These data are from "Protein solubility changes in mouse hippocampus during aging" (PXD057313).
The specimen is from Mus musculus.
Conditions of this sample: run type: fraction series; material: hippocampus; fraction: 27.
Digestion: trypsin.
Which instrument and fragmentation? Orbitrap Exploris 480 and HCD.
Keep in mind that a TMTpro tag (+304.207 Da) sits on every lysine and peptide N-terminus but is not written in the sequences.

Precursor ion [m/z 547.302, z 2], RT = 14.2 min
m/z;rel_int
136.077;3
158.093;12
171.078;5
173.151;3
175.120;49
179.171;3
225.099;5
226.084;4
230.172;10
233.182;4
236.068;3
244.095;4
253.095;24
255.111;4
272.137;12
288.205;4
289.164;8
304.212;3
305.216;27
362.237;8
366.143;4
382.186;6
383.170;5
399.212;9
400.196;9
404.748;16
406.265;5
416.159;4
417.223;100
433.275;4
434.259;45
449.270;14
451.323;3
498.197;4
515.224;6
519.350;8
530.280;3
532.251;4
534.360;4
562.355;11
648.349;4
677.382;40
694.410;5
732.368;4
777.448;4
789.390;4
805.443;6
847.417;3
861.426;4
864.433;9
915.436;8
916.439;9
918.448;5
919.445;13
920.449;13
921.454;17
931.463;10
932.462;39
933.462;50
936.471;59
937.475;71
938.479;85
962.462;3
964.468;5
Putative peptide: GSLDQNR
Conf.: 99%
PTMs: only the fixed ones
Intensity explained: 35%
Bond coverage: 6 of 6
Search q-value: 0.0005
Ions assigned: 158.093 y1-NH3 | 175.120 y1 | 272.137 y2-NH3 | 289.164 y2 | 305.216 intact tag | 362.237 b1 | 399.212 y3-H2O | 400.196 y3-NH3 | 417.223 y3 | 449.270 b2 | 515.224 y4-NH3 | 532.251 y4 | 534.360 a3 | 562.355 b3 | 677.382 b4 | 732.368 y6 | 777.448 a5 | 805.443 b5